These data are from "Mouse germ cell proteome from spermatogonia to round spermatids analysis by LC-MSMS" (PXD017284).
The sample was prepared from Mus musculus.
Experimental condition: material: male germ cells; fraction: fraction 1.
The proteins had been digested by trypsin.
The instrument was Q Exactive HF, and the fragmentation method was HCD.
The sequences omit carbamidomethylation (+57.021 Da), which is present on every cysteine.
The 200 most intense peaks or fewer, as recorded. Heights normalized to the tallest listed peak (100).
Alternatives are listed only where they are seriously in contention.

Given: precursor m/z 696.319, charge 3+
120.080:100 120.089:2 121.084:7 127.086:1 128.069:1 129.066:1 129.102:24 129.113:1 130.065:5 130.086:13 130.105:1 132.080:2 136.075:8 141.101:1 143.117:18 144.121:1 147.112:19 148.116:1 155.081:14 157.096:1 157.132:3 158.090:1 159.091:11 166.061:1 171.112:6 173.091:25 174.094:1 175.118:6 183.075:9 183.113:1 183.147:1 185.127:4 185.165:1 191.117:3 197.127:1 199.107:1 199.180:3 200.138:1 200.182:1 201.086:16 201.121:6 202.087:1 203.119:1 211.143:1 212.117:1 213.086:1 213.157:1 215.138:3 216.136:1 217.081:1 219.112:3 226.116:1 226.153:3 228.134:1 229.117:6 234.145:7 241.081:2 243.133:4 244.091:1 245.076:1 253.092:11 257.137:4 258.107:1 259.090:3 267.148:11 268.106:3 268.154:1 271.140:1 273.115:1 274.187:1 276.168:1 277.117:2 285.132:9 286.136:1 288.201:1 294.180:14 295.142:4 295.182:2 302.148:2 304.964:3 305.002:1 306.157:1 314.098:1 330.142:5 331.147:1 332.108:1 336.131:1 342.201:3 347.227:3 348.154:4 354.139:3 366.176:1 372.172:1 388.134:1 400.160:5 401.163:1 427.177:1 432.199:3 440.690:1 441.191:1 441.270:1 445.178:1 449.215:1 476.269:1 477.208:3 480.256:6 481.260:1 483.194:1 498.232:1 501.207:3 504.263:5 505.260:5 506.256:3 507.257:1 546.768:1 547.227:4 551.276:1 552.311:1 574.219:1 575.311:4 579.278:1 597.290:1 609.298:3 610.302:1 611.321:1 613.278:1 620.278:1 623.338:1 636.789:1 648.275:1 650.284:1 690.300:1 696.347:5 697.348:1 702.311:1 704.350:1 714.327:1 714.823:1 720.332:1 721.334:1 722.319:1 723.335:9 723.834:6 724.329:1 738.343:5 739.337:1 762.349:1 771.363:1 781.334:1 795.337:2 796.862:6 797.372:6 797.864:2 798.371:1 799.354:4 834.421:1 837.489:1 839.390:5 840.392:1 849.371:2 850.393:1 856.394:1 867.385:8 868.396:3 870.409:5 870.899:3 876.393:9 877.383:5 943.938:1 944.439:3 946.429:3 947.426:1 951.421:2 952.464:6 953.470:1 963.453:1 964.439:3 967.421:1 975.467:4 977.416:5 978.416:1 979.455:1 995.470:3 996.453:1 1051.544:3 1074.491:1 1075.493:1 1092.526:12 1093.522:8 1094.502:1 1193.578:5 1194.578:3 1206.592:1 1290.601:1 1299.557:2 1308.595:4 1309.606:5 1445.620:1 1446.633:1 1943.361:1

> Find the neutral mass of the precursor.
In daltons, 2085.935, from (m/z − 1.00728) × 3.

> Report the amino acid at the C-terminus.
Lysine, K.

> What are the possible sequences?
{"EAFFFHDTPKEEEWFK": "very high, 99%"}

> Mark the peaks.
120.080 [immonium F], 173.091 [a_2], 129.102 [y_1-H2O], 147.112 [y_1], 201.086 [b_2], 294.180 [y_2], 130.086 [y_1-NH3], 1092.526 [y_8], 267.148 [int FF-CO], 253.092 [int HD], 159.091 [immonium W], 285.132 [int FH], 183.075 [b_2-H2O], 723.335 [y_11²⁺], 867.385 [y_6], 1093.522 [y_8 iso1], 121.084 [immonium F iso1], 171.112 [int TP-CO], 796.862 [y_12²⁺], 723.834 [y_11²⁺ iso1], 480.256 [y_3], 870.409 [y_13²⁺], 400.160 [int FHD], 330.142 [b_3-H2O], 1193.578 [y_9], 738.343 [y_5], 1309.606 [y_10 iso1], 977.416 [b_8-H2O], 1308.595 [y_10], 295.142 [int FF], 348.154 [b_3], 547.227 [int FFHD], 799.354 [int PKEEEW], 257.137 [int FH-CO], 191.117 [int AF-CO], 501.207 [int FHDT], 226.153 [int PK], 1194.578 [y_9 iso1], 354.139 [int HDT], 477.208 [b_4-H2O], 868.396 [y_6 iso1], 219.112 [int AF], 995.470 [y_7], 609.298 [y_4], 432.199 [int FFH], 259.090 [int EE], 849.371 [y_6-H2O], 295.182 [y_2 iso1], 241.081 [int EE-H2O], 795.337 [b_13-H2O²⁺], 388.134 [int EEE], 978.416 [b_8-H2O iso1], 217.081 [int DT], 286.136 [int FH iso1], 720.332 [y_5-H2O], 546.768 [y_8²⁺], 724.329 [y_11²⁺ iso2], 276.168 [y_2-H2O], 714.823 [y_11-NH3²⁺], 199.107 [int TP], 1075.493 [y_8-NH3], 174.094 [a_2 iso1], 613.278 [int PKEEE], 714.327 [y_11-H2O²⁺], 148.116 [y_1 iso1], 401.163 [int FHD iso1], 597.290 [y_9²⁺], 481.260 [y_3 iso1], 268.154 [int FF-CO iso1], 979.455 [y_15²⁺], 943.938 [y_14²⁺], 1290.601 [y_10-H2O], 610.302 [y_4 iso1], 331.147 [b_3-H2O iso1], 336.131 [int HDT-H2O]

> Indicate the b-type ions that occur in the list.
b2 and b3.